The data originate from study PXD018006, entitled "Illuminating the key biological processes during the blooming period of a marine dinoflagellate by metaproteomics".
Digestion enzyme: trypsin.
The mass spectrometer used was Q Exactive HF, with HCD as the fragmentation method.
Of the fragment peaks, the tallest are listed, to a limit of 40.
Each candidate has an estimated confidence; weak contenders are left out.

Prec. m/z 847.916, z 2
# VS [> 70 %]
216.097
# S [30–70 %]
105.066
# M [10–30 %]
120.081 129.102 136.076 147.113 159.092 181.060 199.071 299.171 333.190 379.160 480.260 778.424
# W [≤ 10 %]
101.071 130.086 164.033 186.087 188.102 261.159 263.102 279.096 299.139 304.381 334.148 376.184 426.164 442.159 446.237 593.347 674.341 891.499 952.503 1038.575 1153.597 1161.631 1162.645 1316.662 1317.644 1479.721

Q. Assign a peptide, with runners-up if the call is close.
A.
  SQYYDFLGQIFWK (99%)

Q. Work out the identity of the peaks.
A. imm(Q) (101.071) | imm(F) (120.081) | y_1-H2O (129.102) | y_1-NH3 (130.086) | imm(Y) (136.076) | y_1 (147.113) | imm(W) (159.092) | int(GQ) (186.087) | a_2 (188.102) | b_2-NH3 (199.071) | b_2 (216.097) | int(FL) (261.159) | int(DF) (263.102) | int(YD) (279.096) | int(LGQ) (299.171) | y_2 (333.190) | int(DFL) (376.184) | b_3 (379.160) | int(YDF) (426.164) | int(YYD) (442.159) | int(FLGQ) (446.237) | y_3 (480.260) | y_4 (593.347) | y_6 (778.424) | y_7 (891.499) | y_8 (1038.575) | y_9 (1153.597) | y_10 (1316.662) | y_11 (1479.721)